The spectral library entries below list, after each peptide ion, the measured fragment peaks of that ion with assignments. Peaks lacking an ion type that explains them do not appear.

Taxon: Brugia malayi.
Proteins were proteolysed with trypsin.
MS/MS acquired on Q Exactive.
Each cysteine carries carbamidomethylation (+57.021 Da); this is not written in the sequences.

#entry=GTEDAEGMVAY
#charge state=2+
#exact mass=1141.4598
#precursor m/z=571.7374
| MZ | RA (%) | Annotation |
| ---: | ---: | ---: |
| 102.0556 | 9 | imm(E) |
| 104.0534 | 7 | imm(M) |
| 131.0816 | 5 | a2 |
| 136.0760 | 53 | imm(Y) |
| 141.0660 | 7 | b2-H2O |
| 143.1180 | 4 | int(VA-CO) |
| 159.0767 | 7 | b2 |
| 171.1130 | 7 | int(VA) |
| 182.0815 | 100 | y1 |
| 187.0713 | 4 | int(DA) |
| 189.0697 | 8 | int(GM) |
| 231.0982 | 6 | int(TE) |
| 245.0769 | 4 | int(ED) |
| 253.1187 | 41 | y2 |
| 258.1088 | 4 | int(AEG) |
| 270.1086 | 5 | b3-H2O |
| 288.1377 | 6 | int(GMV) |
| 318.1122 | 4 | int(EGM) |
| 373.1357 | 5 | int(DAEG) |
| 385.1354 | 5 | b4-H2O |
| 403.1469 | 5 | b4 |
| 456.1723 | 8 | b5-H2O |
| 474.1813 | 4 | b5 |
| 585.2154 | 4 | b6-H2O |
| 642.2334 | 4 | b7-H2O |
| 660.2454 | 4 | b7 |
| 773.2761 | 6 | b8-H2O |
| 791.2863 | 6 | b8 |
| 872.3428 | 8 | b9-H2O |
| 890.3545 | 6 | b9 |
Confidence: secure

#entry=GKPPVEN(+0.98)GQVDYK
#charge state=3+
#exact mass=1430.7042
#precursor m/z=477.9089
| MZ | RA (%) | Annotation |
| ---: | ---: | ---: |
| 101.0709 | 6 | imm(Q) |
| 102.0549 | 16 | imm(E) |
| 129.1018 | 100 | y1-H2O |
| 130.0858 | 14 | y1-NH3 |
| 136.0752 | 19 | imm(Y) |
| 147.1122 | 23 | y1 |
| 169.0965 | 7 | b2-NH3 |
| 169.1329 | 12 | int(PV-CO) |
| 186.0866 | 8 | int(GQ) |
| 186.1230 | 36 | b2 |
| 195.1120 | 6 | int(PP) |
| 197.1277 | 8 | int(PV) |
| 226.1541 | 7 | int(KP) |
| 266.1486 | 8 | b3-NH3 |
| 283.1751 | 7 | b3 |
| 294.1799 | 11 | int(PPV) |
| 301.1128 | 7 | int(N(+0.98)GQ) |
| 310.1746 | 41 | y2 |
| 326.1693 | 5 | int(PVE) |
| 363.2010 | 14 | b4-NH3 |
| 380.2272 | 13 | b4 |
| 423.2218 | 12 | int(PPVE) |
| 425.2010 | 17 | y3 |
| 462.2687 | 7 | b5-NH3 |
| 524.2692 | 20 | y4 |
| 538.2483 | 15 | int(PPVEN(+0.98)) |
| 614.7928 | 7 | y11-H2O(2+) |
| 623.7982 | 28 | y11(2+) |
| 709.3479 | 12 | y6 |
| 824.3747 | 15 | y7 |
| 935.4077 | 5 | y8-H2O |
| 953.4170 | 7 | y8 |
Confidence: secure